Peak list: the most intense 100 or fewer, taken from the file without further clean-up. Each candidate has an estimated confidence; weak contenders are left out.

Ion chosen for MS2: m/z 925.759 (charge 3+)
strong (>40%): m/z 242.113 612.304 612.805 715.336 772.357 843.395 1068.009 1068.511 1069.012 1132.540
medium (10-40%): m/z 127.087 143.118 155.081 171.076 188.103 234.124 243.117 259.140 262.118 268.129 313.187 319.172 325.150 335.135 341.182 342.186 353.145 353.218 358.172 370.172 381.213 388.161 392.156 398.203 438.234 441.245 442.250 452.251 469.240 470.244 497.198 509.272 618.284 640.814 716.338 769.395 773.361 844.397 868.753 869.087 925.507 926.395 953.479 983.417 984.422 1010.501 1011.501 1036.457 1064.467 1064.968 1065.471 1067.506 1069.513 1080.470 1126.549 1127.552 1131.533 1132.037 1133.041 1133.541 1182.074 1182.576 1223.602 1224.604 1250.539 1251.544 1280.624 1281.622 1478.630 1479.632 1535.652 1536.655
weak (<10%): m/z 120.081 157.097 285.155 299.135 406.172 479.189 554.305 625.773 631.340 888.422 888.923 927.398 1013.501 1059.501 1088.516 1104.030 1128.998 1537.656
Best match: QGP[+15.9949]SGASGERGPP[+15.9949]GPMGPP[+15.9949]GLAGPP[+15.9949]GESGR
How sure: leaning
Other possibilities: nothing close
Neutral mass: 2774.255 Da
Peak assignments: 772.36 [y8], 612.30 [y13++], 843.40 [y9], 715.34 [y7], 612.81 [y13++ isotope], 1126.55 [y12], 1535.65 [b17-NH3], 1250.54 [b14-NH3], 1223.60 [y13], 983.42 [b11-NH3], 358.17 [y7++], 773.36 [y8 isotope], 1536.66 [b17-NH3 isotope], 268.13 [int(GPP[+15.9949])], 618.28 [y6], 844.40 [y9 isotope], 325.15 [int(GPP[+15.9949]G)], 1127.55 [y12 isotope], 1224.60 [y13 isotope], 1478.63 [b16-NH3], 1251.54 [b14-NH3 isotope], 1280.62 [y14], 509.27 [int(PP[+15.9949]GLAG)], 319.17 [y3], 640.81 [y14++], 716.34 [y7 isotope], 1479.63 [b16-NH3 isotope], 452.25 [int(PP[+15.9949]GLA)], 381.21 [int(PP[+15.9949]GL)], 1080.47 [b12-NH3], 984.42 [b11-NH3 isotope], 1131.53 [y24++], 1281.62 [y14 isotope], 497.20 [b6-NH3], 888.92 [y19++ isotope], 1013.50 [y11], 1537.66 [b17-NH3 2nd isotope], 625.77 [b14-NH3++], 1059.50 [y22++], 888.42 [y19++], 299.14 [b3]

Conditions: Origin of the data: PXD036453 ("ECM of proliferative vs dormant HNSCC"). Species listed for the study: Homo sapiens and Mus musculus. The study characterizes the extracellular matrix composition of proliferative versus dormant head and neck squamous cell carcinoma (HEp3) xenografts to identify ECM niche components that instruct tumor cell dormancy. Tumors were decellularized to enrich insoluble ECM proteins, which were analysed by label-free proteomics. The sample: strain: HEp3; material: tumor xenograft; health: head and neck squamous cell carcinoma; tumor state: proliferative; extract: decellularized ECM-enriched insoluble fraction. The proteins underwent trypsin digestion. The experiment used LTQ Orbitrap Velos as its mass spectrometer.